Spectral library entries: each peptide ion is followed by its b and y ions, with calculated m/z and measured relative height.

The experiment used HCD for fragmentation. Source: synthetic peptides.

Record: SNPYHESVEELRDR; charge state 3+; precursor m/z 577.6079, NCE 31
(175.119 0.121) = y1
(202.082 0.237) = b2
(280.169 0.116) = y4 2+
(290.146 0.014) = y2
(299.135 0.034) = b3
(344.690 0.035) = y5 2+
(409.212 0.007) = y6 2+
(458.746 0.007) = y7 2+
(462.198 0.007) = b4
(502.262 0.109) = y8 2+
(559.331 0.015) = y4
(566.783 0.264) = y9 2+
(599.257 0.009) = b5
(635.313 0.731) = y10 2+
(688.374 0.011) = y5
(716.844 0.297) = y11 2+
(728.300 0.008) = b6
(765.371 1.000) = y12 2+
(778.852 0.008) = b13 2+
(822.392 0.006) = y13 2+
(916.485 0.004) = y7
(1003.517 0.016) = y8
(1132.559 0.006) = y9
(1172.485 0.005) = b10

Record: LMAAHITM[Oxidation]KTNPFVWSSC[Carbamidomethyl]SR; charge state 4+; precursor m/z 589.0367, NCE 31
(175.119 0.163) = y1
(245.132 0.288) = b2
(262.151 0.075) = y2
(316.169 0.063) = b3
(391.666 0.065) = y6 2+
(422.182 0.160) = y3
(507.267 0.064) = b9 2+
(509.214 0.410) = y4
(524.265 0.119) = b5
(557.791 0.043) = b10 2+
(596.246 0.953) = y5
(614.812 0.134) = b11 2+
(637.349 0.090) = b6
(663.339 0.091) = b12 2+
(736.873 0.147) = b13 2+
(738.397 0.058) = b7
(747.352 0.067) = y19 3+
(782.325 1.000) = y6
(786.407 0.132) = b14 2+
(881.393 0.357) = y7
(885.432 0.052) = b8
(1013.527 0.044) = b9
(1125.515 0.047) = y9

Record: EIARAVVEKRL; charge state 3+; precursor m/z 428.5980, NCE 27
(132.102 0.005) = y1
(208.653 0.025) = y3 2+
(243.134 0.032) = b2
(271.158 0.013) = b5 2+
(273.174 0.034) = y4 2+
(288.203 0.034) = y2
(320.692 0.017) = b6 2+
(322.708 0.183) = y5 2+
(372.242 0.015) = y6 2+
(407.761 0.016) = y7 2+
(416.298 0.330) = y3
(470.272 0.007) = b4
(485.811 0.061) = y8 2+
(521.330 1.000) = y9 2+
(541.309 0.057) = b5
(545.341 0.605) = y4
(576.846 0.057) = b10 2+
(577.872 0.169) = y10 2+
(640.378 0.112) = b6
(644.409 0.455) = y5
(739.446 0.025) = b7
(743.477 0.014) = y6
(814.515 0.009) = y7
(868.489 0.006) = b8